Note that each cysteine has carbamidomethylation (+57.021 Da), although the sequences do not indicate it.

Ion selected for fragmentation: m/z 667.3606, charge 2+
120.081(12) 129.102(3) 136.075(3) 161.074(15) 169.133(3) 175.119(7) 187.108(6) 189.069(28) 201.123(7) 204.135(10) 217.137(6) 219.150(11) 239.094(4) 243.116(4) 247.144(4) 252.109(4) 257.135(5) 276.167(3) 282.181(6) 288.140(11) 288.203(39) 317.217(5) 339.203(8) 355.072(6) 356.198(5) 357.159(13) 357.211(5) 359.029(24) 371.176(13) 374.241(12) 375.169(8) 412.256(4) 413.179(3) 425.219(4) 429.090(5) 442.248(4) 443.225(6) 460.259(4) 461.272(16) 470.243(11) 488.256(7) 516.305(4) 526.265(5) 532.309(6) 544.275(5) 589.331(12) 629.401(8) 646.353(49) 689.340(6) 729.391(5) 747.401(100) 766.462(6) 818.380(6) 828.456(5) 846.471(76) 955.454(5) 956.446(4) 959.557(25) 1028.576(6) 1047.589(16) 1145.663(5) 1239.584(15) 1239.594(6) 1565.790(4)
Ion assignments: 129.102 = y(1)-H2O, 161.074 = a(2), 187.108 = y(2)-NH3, 189.069 = b(2), 201.123 = SL internal, 204.135 = y(2), 288.140 = b(3), 317.217 = y(3), 357.159 = b(4)-H2O, 357.211 = y(4)-NH3, 374.241 = y(4), 375.169 = b(4), 460.259 = a(5), 461.272 = y(5), 470.243 = b(5)-H2O, 488.256 = b(5), 532.309 = y(6), 589.331 = y(7), 646.353 = y(8), 729.391 = y(9)-H2O, 747.401 = y(9), 828.456 = y(10)-H2O, 846.471 = y(10), 959.557 = y(11), 1028.576 = y(12)-H2O, 1145.663 = y(13)
Peptide: GMVSLVTGGASGLGK (99%)
Mods: none
Formula: C56H100N16O19S
Calculated mass: 1332.7071 Da
Bonds covered: 12 of 14
Measured neutral mass: 1332.707 Da
Residues the ladder does not order: G1-M2, G14-K15

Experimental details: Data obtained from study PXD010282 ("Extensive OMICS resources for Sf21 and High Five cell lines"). The study's record names Spodoptera frugiperda and Trichoplusia ni. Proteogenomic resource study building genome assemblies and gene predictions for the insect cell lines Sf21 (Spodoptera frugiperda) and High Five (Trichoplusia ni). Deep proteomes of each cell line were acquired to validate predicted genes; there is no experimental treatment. The sample: strain: High Five; material: cells; extract: tryptic peptides, high pH reversed-phase prefractionated; method: MaxQuant Andromeda peak list, HCD FTMS. Proteolysis was carried out with trypsin. Where isotope peaks gave a fragment's charge, it was converted to its singly charged m/z.